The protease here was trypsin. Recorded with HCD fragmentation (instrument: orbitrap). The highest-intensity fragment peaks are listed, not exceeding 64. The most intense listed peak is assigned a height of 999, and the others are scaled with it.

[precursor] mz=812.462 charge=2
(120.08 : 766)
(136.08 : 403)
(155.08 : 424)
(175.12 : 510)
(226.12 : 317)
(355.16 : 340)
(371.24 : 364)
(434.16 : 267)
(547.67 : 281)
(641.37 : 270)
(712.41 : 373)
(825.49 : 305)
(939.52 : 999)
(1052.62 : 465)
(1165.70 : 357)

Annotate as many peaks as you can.
b2-H2O = 155.08, y1 = 175.12, b3-H2O = 226.12, y3 = 371.24, y6 = 641.37, y7 = 712.41, y8 = 825.49, y9 = 939.52, y10 = 1052.62, y11 = 1165.70

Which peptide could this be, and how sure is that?
  ATASQLLNLAQAAPVR	high